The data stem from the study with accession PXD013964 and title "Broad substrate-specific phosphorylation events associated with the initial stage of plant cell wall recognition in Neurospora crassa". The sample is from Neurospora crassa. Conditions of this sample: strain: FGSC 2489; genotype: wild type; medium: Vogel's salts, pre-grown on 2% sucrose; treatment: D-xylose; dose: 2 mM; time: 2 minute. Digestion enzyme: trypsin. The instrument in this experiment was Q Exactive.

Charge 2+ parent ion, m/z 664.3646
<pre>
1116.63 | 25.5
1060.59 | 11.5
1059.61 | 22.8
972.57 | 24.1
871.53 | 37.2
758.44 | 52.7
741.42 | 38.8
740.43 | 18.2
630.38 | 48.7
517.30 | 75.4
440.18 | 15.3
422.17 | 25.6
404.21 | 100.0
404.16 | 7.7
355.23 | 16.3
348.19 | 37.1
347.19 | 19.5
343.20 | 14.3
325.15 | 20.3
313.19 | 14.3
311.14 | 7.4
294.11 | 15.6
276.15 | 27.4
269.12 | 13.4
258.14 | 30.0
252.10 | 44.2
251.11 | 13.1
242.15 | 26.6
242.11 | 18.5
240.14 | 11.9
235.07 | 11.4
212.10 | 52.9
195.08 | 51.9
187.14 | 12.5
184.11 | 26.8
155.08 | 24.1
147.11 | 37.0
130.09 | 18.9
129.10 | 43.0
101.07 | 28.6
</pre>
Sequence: NPGSTIQILGAEK (confident, 99%)
Modified residues: none
Precursor error: +0.2 ppm
Protein: Nucleolar protein 58 (nop-58, Q8X066)
Taxon: Neurospora crassa
Observed mass: 1326.715 Da
Order not shown by the fragments: N1-P2
Peak annotations:
m/z 404.21: y4
m/z 517.30: y5
m/z 212.10: b2
m/z 758.44: y7
m/z 195.08: b2-NH3
m/z 630.38: y6
m/z 252.10: b3-NH3
m/z 129.10: y1-H2O
m/z 741.42: y7-NH3
m/z 871.53: y8
m/z 147.11: y1
m/z 258.14: y2-H2O
m/z 101.07: imm. Q
m/z 276.15: y2
m/z 184.11: a2
m/z 242.15: internal-IQ
m/z 1116.63: y11
m/z 972.57: y9
m/z 155.08: internal-PG
m/z 1059.61: y10
m/z 347.19: y3
m/z 130.09: y1-NH3
m/z 242.11: internal-PGS
m/z 740.43: y7-H2O
m/z 355.23: internal-IQI
m/z 440.18: b5-NH3
m/z 343.20: internal-TIQ
m/z 269.12: b3
m/z 251.11: b3-H2O